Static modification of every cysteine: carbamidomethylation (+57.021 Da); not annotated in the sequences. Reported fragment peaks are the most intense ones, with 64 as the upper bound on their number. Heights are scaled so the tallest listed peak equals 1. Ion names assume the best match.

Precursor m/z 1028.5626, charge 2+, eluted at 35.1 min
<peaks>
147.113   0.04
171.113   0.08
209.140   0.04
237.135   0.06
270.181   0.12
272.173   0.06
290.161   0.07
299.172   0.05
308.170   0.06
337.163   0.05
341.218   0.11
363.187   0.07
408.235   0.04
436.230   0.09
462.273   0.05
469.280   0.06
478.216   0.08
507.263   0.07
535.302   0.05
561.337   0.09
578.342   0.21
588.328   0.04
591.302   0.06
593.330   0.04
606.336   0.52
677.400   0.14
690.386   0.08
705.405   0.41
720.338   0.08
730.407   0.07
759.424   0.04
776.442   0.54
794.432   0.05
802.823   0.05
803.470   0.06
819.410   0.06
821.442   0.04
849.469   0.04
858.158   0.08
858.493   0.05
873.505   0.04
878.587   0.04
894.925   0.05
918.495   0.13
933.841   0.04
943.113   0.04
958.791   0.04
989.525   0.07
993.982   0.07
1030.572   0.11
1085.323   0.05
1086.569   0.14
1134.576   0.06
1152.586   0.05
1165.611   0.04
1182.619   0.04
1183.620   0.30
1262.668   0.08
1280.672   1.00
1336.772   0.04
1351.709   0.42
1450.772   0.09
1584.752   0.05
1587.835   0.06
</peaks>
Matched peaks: {"y1": 147.113, "b2": 171.113, "int(HV-CO)": 209.140, "int(HV)": 237.135, "b3": 270.181, "int(VAQ)": 299.172, "int(HVA)": 308.170, "int(AQH)": 337.163, "b4": 341.218, "y3": 363.187, "int(VAQH)": 436.230, "int(PPPGI)": 462.273, "b5": 469.280, "y4": 478.216, "int(PPPGIV)": 561.337, "a6": 578.342, "b6-H2O": 588.328, "y5": 591.302, "int(PPGIVE)": 593.330, "b6": 606.336, "b7": 705.405, "y6": 720.338, "b8": 776.442, "y15^2+": 794.432, "y7": 819.410, "y9": 989.525, "y10": 1086.569, "y11-H2O": 1165.611, "y11": 1183.620, "y12-H2O": 1262.668, "y12": 1280.672, "b14": 1336.772, "y13": 1351.709, "y14": 1450.772, "y15": 1587.835}
What it could be:
  AVVAQHVAPPPGIVEIDSEK | confident
Mods: none
Formula: C92H150N24O29
Calculated monoisotopic mass: 2055.1001 Da
Matched intensity: 76%
Bonds covered: 16 of 19
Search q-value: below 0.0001
Protein match: AT-rich interactive domain-containing protein 2 (ARID2, Q68CP9)
Residues: 503-522
Protein's organism: Homo sapiens
Observed mass: 2055.111 Da
Stretches of unproven order: A1-V2, G12-I13, S18-E19

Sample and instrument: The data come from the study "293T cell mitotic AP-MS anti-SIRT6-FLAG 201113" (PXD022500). The sample under study is from Homo sapiens. Sample conditions: strain: HEK293T; material: cells; treatment: paclitaxel (mitotic arrest); time: mitosis; medium: DMEM with 10% fetal bovine serum; extract: anti-FLAG immunoprecipitation, in-gel digest. Proteins were digested with trypsin. Note that the data were acquired on Q Exactive HF with HCD fragmentation.